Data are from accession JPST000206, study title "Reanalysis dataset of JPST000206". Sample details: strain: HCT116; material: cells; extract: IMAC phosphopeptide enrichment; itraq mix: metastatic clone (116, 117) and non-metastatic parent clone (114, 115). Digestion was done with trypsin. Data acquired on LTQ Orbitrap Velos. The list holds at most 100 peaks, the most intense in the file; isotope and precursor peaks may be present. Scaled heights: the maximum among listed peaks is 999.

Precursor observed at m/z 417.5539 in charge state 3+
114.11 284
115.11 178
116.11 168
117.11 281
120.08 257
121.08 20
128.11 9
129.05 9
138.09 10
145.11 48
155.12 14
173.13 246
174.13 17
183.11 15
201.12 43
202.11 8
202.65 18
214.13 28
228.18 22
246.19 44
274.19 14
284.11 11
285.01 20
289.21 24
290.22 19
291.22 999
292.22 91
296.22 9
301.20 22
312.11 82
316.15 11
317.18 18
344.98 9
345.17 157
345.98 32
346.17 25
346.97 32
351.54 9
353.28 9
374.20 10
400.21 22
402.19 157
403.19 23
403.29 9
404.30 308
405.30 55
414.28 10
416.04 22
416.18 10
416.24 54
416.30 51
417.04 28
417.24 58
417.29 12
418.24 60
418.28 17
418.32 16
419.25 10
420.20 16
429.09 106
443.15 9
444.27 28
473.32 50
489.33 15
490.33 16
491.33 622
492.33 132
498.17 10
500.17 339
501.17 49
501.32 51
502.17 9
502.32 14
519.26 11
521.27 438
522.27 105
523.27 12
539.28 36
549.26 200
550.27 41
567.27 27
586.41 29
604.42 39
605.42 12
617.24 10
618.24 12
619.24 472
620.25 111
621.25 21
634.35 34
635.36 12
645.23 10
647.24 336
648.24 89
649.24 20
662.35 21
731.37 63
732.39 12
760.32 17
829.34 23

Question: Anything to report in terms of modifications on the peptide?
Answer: Yes, it has an iTRAQ 4-plex tag on the N-terminus, phosphorylation on S1 and an iTRAQ 4-plex tag on K8.

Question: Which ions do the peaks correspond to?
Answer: [(291.22, "y1 +K[iTRAQ4plex]"), (404.30, "y2 +I"), (202.65, "y2++"), (491.33, "y3 +S"), (604.42, "y4 +L"), (312.11, "b1 +[iTRAQ4plex]-S[Phospho]"), (443.15, "b2 +M"), (500.17, "b3 +G"), (647.24, "b4 +F"), (760.32, "b5 +L"), (274.19, "y1-NH3"), (473.32, "y3-H2O"), (586.41, "y4-H2O"), (345.17, "b2-H3PO4"), (402.19, "b3-H3PO4"), (549.26, "b4-H3PO4"), (662.35, "b5-H3PO4"), (829.34, "b6-H2O"), (284.11, "a1"), (619.24, "a4"), (173.13, "internal-LS-CO"), (183.11, "internal-LS-H2O"), (201.12, "internal-LS"), (120.08, "F immonium"), (145.11, "tag ion"), (114.11, "tag reporter"), (115.11, "tag reporter"), (116.11, "tag reporter"), (117.11, "tag reporter"), (121.08, "F immonium 13C"), (174.13, "internal-LS-CO 13C"), (292.22, "y1 13C"), (346.17, "b2-H3PO4 13C"), (403.19, "b3-H3PO4 13C"), (405.30, "y2 13C"), (492.33, "y3 13C"), (501.17, "b3 13C"), (550.27, "b4-H3PO4 13C"), (605.42, "y4 13C"), (620.25, "a4 13C"), (621.25, "a4 13C2"), (648.24, "b4 13C"), (649.24, "b4 13C2")]

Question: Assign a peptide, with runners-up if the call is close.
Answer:
#1 [iTRAQ4plex]-S[Phospho]MGFLSIK[iTRAQ4plex] - 99%

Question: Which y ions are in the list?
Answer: y1, y2, y3 and y4.

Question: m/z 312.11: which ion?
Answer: You are looking at b1 at m/z 312.11, which corresponds to the first residue (S), charge 1+.